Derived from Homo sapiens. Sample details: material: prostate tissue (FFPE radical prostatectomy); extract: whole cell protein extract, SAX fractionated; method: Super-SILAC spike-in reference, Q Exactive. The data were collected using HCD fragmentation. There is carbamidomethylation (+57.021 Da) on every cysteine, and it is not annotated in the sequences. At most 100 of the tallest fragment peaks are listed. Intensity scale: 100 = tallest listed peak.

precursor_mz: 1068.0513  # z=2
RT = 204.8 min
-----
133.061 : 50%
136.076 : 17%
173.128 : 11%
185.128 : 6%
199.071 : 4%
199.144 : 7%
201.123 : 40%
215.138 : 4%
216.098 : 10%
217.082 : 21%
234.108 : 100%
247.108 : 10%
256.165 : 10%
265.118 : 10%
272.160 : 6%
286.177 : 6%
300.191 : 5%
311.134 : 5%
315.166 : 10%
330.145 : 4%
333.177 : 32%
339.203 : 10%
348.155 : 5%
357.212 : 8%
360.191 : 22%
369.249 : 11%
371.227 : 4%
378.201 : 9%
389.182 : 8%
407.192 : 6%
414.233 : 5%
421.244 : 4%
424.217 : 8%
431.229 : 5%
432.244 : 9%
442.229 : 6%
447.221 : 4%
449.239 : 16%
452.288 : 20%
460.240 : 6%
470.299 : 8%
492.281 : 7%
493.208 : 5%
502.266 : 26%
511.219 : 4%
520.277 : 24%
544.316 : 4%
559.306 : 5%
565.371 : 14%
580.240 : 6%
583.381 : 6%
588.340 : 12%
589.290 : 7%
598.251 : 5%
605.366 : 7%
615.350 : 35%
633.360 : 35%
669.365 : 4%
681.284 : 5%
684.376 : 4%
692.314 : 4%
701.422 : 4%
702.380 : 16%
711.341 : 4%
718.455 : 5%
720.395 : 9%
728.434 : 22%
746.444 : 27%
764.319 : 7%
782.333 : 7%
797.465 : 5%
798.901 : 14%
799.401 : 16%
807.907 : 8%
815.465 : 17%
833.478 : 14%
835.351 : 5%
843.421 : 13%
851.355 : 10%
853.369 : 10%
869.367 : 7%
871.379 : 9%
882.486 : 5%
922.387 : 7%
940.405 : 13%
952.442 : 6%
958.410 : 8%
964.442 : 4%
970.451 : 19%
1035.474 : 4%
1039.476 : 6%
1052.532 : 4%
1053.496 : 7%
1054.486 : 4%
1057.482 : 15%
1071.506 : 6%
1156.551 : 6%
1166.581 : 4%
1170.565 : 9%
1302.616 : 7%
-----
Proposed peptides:
  YTIAALLSPYSYSTTAVVTN | high, 99%
Mods: none
Molecular formula: C98H151N21O32
Theoretical neutral mass: 2134.0834 Da
Organism: Homo sapiens
Measured neutral mass: 2134.088 Da
Residues whose order the peaks leave open: Y1-T2, P9-A16
Fragment ions: 133.061 (y1+ +N) | 234.108 (y2+ +T) | 333.177 (y3+ +V) | 432.244 (y4+ +V) | 1302.616 (y12+) | 265.118 (b2+ +YT) | 378.201 (b3+ +I) | 449.239 (b4+ +A) | 520.277 (b5+ +A) | 633.360 (b6+ +L) | 746.444 (b7+ +L) | 833.478 (b8+ +S) | 216.098 (y2-H2O+) | 217.082 (y2-NH3+) | 315.166 (y3-H2O+) | 414.233 (y4-H2O+) | 247.108 (b2-H2O+) | 360.191 (b3-H2O+) | 431.229 (b4-H2O+) | 502.266 (b5-H2O+) | 615.350 (b6-H2O+) | 728.434 (b7-H2O+) | 815.465 (b8-H2O+) | 421.244 (a4+) | 492.281 (a5+) | 605.366 (a6+) | 173.128 (internal LS-CO) | 185.128 (internal IA) | 199.144 (internal VV) | 201.123 (internal LS) | 215.138 (internal TI) | 256.165 (internal IAA) | 272.160 (internal TAV) | 286.177 (internal TIA) | 300.191 (internal VVT) | 330.145 (internal SPY-H2O) | 348.155 (internal SPY) | 357.212 (internal TIAA) | 369.249 (internal IAAL) | 371.227 (internal TAVV) | 511.219 (internal PYSY) | 598.251 (internal PYSYS) | 136.076 (immonium Y)